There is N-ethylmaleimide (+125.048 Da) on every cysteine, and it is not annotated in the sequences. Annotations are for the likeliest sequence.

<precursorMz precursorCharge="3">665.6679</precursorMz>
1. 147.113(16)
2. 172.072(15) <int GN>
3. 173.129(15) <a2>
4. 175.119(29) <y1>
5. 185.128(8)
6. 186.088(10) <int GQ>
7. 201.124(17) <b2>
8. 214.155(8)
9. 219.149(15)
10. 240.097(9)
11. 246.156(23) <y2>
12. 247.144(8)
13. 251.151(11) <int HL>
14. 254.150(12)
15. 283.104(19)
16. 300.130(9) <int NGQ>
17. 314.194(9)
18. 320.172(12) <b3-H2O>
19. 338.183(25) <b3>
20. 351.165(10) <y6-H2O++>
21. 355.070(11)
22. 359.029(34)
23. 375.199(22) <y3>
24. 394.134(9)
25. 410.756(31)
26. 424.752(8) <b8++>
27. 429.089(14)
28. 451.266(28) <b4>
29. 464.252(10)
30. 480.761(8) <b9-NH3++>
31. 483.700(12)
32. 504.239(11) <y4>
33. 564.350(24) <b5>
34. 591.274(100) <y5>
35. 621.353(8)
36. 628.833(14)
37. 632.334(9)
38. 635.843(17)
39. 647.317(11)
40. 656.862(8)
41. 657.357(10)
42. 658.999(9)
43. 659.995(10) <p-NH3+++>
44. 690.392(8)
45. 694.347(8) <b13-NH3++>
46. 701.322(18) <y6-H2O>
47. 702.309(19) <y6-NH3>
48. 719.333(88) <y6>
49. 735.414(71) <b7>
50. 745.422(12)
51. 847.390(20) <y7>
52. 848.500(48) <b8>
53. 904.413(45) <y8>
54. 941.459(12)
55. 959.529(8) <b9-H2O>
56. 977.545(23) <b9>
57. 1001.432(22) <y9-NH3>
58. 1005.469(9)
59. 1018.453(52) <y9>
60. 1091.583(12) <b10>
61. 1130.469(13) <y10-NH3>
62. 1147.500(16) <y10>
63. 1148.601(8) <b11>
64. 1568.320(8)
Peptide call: VTHLLGNIQ(deam)NGQQSEEAR, 0.98
Chemical formula: C82H135N27O31; Matched intensity: 70%; Cleavages seen: 15 of 17; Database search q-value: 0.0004; Measured neutral mass: 1993.982 Da; Residues the ladder does not order: V1-T2, G6-N7

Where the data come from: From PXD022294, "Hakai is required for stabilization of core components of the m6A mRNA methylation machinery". Derived from Drosophila melanogaster. Sample details: strain: S2R+; material: cells; genotype: control knockdown (lacZ dsRNA). Digest: trypsin. Data were collected with HCD fragmentation on Q Exactive Plus.